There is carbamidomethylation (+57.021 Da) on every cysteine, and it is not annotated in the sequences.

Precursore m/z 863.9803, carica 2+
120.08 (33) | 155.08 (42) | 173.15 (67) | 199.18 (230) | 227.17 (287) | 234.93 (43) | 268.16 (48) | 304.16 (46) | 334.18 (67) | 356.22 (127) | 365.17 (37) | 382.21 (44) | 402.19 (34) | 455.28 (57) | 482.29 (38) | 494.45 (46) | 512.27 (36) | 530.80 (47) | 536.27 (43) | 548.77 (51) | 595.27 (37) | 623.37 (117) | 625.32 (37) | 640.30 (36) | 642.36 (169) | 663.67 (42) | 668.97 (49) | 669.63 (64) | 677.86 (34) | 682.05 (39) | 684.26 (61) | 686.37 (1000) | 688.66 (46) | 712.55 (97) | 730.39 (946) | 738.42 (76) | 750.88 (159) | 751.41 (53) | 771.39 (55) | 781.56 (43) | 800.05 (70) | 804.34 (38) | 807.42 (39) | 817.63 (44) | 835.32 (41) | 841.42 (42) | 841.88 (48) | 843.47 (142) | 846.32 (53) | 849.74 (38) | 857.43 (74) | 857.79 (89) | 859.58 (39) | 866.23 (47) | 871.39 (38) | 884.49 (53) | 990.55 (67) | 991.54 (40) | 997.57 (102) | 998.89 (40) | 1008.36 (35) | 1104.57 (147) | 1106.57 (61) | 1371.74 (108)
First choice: LLEPGINFIPPFVS(+27.99)R
Conf.: 0.80
Competing matches: none found
Peaks accounted for:
120.08,imm(F)
155.08,int PG
199.18,a(2)
227.17,b(2)
356.22,b(3)
382.21,int PGIN
623.37,b(6)
642.36,int PGINFI
677.86,y(12)-NH3++
686.37,y(12)++
730.39,y(6)
750.88,y(13)++
807.42,y(14)++
843.47,y(7)
884.49,b(8)
990.55,y(8)
997.57,b(9)
1104.57,y(9)
1371.74,y(12)

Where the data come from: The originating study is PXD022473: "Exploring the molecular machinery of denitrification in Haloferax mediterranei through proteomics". The sample was taken from Haloferax mediterranei ATCC 33500. Protease: trypsin. The data were collected using CID fragmentation.